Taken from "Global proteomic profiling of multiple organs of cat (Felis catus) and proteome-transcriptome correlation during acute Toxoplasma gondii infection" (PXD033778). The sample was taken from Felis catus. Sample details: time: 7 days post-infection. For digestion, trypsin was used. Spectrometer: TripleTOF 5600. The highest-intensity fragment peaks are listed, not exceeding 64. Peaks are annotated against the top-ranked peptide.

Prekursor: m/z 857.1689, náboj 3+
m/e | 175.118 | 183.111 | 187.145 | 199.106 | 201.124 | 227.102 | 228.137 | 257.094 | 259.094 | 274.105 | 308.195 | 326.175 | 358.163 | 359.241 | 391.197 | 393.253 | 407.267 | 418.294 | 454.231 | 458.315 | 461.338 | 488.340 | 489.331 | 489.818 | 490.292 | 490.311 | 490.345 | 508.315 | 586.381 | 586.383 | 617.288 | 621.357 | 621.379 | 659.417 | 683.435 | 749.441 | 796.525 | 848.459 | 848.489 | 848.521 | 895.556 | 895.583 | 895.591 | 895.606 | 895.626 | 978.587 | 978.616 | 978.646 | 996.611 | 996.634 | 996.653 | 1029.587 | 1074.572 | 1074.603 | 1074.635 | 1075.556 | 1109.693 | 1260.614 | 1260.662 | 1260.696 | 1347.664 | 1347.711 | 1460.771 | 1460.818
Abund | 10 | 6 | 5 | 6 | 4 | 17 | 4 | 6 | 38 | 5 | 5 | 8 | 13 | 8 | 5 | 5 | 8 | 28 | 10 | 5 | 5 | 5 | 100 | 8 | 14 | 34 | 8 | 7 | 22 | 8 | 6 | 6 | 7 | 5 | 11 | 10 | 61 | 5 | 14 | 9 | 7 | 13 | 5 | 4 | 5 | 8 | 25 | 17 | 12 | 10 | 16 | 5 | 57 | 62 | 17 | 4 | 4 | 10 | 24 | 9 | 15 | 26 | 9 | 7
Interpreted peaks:
175.12	y1
359.24	y3
458.32	y4
621.38	y5
749.44	y6
848.49	y7
1074.60	y9
1260.66	y11
1347.71	y12
1460.77	y13
418.29	b1
489.33	b2
586.38	b3
683.44	b4
796.53	b5
895.59	b6
996.63	b7
978.62	b7-H2O
461.34	a2
183.11	internal VT-H2O
199.11	internal EP-CO
201.12	internal VT
227.10	internal EP
228.14	internal VQ
274.11	internal SGE
308.20	internal PPL
391.20	internal VQY
407.27	internal PPLV
454.23	internal PEVQ
508.32	internal PPLVT
Putative IDs: {"[iTRAQ8plex]-LAPPLVTLLSGEPEVQYVALR": "99%"}
Elemental formula: C112[13C]7H197N28[15N]O33; Backbone bonds with an ion: 17 of 20; Taxon: Felis catus